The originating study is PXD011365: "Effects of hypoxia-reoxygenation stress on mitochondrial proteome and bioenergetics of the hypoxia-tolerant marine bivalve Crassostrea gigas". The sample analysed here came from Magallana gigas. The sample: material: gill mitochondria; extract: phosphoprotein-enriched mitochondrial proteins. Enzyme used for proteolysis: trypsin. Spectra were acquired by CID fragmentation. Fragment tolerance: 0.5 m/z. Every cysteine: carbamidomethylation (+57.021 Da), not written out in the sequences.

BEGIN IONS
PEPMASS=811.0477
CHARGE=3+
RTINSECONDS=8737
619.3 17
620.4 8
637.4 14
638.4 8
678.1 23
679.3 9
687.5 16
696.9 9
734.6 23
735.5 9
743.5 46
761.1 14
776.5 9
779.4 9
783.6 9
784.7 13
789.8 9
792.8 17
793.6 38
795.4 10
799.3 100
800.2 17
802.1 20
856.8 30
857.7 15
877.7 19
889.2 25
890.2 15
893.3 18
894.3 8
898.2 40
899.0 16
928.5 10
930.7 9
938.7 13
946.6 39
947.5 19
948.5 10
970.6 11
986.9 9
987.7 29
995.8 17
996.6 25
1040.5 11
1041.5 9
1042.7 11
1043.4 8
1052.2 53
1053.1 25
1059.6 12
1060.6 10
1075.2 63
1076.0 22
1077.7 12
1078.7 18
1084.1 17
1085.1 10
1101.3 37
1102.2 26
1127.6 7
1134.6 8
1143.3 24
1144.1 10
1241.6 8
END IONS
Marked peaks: 779.4 (y_7), 893.3 (y_8), 1040.5 (y_9), 1127.6 (y_10), 1241.6 (y_11), 743.5 (y_13++), 792.8 (y_14++), 898.2 (y_16++), 1084.1 (y_20++), 637.4 (b_6), 946.6 (b_9), 1059.6 (b_10), 877.7 (b_16++), 970.6 (b_18++), 1078.7 (b_20++), 1143.3 (b_21++), 1075.2 (y_20-H2O++), 619.3 (b_6-H2O), 928.5 (b_9-H2O), 620.4 (b_6-H2O isotope), 638.4 (b_6 isotope), 894.3 (y_8 isotope), 1060.6 (b_10 isotope)
Sequence: TYGTDVPLVLMNSFNTDADTEK 99%
Calculated monoisotopic mass: 2430.1261 Da
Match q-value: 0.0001
Residues whose order the peaks leave open: T1-Y2, G3-V6, P7-L8, D17-A18, D19-T20